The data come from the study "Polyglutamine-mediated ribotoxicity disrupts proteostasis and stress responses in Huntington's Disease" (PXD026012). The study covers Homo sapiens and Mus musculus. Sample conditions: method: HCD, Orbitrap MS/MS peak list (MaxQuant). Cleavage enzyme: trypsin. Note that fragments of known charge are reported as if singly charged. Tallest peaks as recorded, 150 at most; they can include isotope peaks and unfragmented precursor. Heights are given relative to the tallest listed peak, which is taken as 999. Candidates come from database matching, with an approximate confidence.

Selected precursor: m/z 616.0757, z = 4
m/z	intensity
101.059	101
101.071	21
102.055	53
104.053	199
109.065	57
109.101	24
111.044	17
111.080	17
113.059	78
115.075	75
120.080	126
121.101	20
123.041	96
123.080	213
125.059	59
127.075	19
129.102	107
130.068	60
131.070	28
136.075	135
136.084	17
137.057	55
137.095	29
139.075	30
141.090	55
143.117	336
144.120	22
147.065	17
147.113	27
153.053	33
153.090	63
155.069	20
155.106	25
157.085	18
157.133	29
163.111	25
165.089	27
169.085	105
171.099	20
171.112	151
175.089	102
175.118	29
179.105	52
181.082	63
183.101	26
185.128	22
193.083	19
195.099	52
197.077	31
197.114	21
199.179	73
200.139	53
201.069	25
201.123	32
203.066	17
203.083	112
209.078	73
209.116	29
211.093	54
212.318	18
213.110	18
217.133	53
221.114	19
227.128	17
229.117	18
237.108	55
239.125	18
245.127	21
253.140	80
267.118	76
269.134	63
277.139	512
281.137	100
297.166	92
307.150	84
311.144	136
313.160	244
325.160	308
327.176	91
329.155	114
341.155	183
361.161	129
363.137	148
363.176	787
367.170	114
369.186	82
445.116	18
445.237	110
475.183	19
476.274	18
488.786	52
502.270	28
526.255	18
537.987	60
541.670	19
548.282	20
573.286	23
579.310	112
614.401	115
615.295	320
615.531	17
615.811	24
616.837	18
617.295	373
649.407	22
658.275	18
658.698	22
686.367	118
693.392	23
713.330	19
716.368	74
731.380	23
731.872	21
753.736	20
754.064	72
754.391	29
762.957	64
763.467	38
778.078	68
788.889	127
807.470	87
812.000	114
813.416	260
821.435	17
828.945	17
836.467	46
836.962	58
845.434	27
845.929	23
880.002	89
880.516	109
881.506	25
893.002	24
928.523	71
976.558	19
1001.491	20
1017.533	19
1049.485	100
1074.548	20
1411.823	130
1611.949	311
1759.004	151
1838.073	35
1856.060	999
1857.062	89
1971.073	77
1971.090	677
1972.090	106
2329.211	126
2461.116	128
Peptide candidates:
1. MALDDMISTLKKISTPVDVNNR, 90%
Mods: none | Chemical formula: C104H181N29O35S2 | Matched intensity: 7% | Bond coverage: 8 of 21 | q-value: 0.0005 | Source protein: T-complex protein 1 subunit gamma (Cct3, P80318) | Organism: Mus musculus | Neutral mass: 2460.274 Da | Order not fixed by the main ion series: M1-A2, L3-M6, S8-I13, S14-T15, V17-D18, V19-N21
Interpreted peaks: imm. M (104.053); a2 (175.089); y1 (175.118); b2 (203.083); y4 (502.270); y6 (716.368); y20^3 (753.736); y7 (813.416); y15^2 (836.467); y15^2 M+1 (836.962); y16^2 (893.002); y9 (1001.491)